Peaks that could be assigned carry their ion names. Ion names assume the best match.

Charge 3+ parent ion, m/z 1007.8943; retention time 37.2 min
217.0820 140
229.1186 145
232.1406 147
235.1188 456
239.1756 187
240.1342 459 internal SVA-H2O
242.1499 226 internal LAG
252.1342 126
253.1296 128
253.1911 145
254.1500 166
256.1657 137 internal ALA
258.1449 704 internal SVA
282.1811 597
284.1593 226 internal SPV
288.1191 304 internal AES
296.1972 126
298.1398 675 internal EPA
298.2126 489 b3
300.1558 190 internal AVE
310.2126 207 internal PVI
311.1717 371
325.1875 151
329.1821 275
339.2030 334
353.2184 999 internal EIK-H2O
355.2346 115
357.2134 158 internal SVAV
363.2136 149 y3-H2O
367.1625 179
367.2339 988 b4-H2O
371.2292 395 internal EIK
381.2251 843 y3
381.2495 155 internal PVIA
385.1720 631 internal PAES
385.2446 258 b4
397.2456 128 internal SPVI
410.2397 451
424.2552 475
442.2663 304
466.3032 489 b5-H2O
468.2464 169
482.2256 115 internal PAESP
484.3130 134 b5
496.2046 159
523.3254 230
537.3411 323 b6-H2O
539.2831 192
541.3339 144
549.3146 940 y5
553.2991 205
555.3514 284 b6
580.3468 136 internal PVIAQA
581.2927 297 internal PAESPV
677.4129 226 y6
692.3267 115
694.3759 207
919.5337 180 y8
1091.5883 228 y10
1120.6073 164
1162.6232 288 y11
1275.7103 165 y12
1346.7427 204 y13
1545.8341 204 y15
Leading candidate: AIISVAVEPAESPVIAQALAGDEIKPAPHK
Confidence: 0.90
Modified residues: none
Calculated monoisotopic mass: 3020.6546 Da
From protein: Cysteine synthase (cysK, A0A191W2I1)
Residues: 196-225
Observed mass: 3020.661 Da

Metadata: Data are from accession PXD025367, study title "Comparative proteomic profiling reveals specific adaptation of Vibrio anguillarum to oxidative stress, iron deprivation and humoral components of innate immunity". The sample was prepared from Vibrio anguillarum. The study examines how the fish pathogen Vibrio anguillarum adapts its proteome to conditions mimicking vibriosis: growth phase, oxidative stress, iron limitation and exposure to salmon serum (complement). Cell pellets and secretomes were profiled by label-free proteomics. The digestion used trypsin. Instrument: Q Exactive, HCD.